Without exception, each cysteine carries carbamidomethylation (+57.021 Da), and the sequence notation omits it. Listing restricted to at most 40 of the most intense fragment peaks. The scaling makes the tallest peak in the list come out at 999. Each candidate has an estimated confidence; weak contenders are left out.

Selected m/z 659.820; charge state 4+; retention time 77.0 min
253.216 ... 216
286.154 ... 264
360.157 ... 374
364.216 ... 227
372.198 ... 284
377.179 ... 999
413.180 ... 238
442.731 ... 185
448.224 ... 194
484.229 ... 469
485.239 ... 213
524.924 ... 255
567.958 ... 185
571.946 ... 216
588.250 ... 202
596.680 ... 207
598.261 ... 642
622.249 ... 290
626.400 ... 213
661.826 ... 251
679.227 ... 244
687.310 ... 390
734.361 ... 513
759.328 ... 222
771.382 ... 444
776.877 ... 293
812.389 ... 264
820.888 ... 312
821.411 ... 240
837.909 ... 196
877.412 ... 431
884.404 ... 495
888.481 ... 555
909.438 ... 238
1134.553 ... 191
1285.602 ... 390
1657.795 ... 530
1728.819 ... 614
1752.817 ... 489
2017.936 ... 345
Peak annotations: y7 = 821.411; y16 = 1752.817; b5 2+ = 286.154; b7 +AE = 771.382; b8 2+ +L = 442.731; b15 = 1657.795; b16 +A = 1728.819; b19 +SSD = 2017.936; b14-H2O 2+ = 776.877; b15-NH3 2+ = 820.888; internal-DMI = 360.157
Best match: KHTFGAELGIDHYTSASSDMIDLK
Est. probability: 90%
Modifications: none
Elemental formula: C115H178N30O39S
Bond coverage: 7 of 23
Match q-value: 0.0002
Protein: DUF3570 domain-containing protein (SAMN05444388_12510, A0A1M5W928)
Position in protein: 82-105
Taxon: Flavobacterium johnsoniae
Measured neutral mass: 2635.251 Da
Residues the ladder does not order: K1-G5, A6-E7, G9-S15, S18-D19, M20-K24

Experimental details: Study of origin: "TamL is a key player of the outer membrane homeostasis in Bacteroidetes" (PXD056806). The sample comes from Flavobacterium johnsoniae. Conditions of this sample: medium: CYE medium. The protease used was trypsin. Acquired on timsTOF Pro.